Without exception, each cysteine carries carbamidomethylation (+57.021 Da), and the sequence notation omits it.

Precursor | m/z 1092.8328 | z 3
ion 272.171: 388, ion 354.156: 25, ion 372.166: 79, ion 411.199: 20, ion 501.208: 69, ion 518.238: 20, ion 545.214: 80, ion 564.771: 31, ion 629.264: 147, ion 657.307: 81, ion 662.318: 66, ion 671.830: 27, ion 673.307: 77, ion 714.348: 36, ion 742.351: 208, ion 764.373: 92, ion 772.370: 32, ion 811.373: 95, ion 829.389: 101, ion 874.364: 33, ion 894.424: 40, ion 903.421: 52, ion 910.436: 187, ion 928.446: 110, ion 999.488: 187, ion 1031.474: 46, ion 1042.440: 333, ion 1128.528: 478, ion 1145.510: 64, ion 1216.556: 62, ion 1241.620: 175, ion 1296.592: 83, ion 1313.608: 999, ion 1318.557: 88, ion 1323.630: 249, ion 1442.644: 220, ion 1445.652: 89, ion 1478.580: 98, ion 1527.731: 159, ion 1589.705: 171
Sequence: AYHEQLSVAEITNACFEPANQMVKCD[Dehydrated]P[Oxidation]R, probability 45% / AYHEQLSVAEITNACFEPANQM[Oxidation]VKCD[Dehydrated]PR, probability 10%
The peaks do not settle the modification site.
Observed mass: 3275.477 Da
Fragment matches (best match): 354.16 [b3-H2O+], 372.17 [b3+], 411.20 [internal PANQ], 501.21 [b4+], 545.21 [y4+], 564.77 [b10++], 629.26 [b5+], 657.31 [y11++], 671.83 [b12++], 673.31 [y5+], 742.35 [b6+], 764.37 [b14++], 772.37 [y6+], 811.37 [b7-H2O+], 829.39 [b7+], 903.42 [y7+], 910.44 [b8-H2O+], 928.45 [b8+], 999.49 [b9+], 1031.47 [y8+], 1128.53 [b10+], 1145.51 [y9+], 1216.56 [y10+], 1241.62 [b11+], 1296.59 [y11-NH3+], 1313.61 [y11+], 1442.64 [y12+], 1527.73 [b14+], 1589.71 [y13+]

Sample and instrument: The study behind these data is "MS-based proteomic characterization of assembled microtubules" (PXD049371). The sample was sourced from Bos taurus. Sample conditions: material: purified brain tubulin; treatment: none (purified tubulin). Proteolysis was carried out with trypsin. Instrument: Q Exactive HF.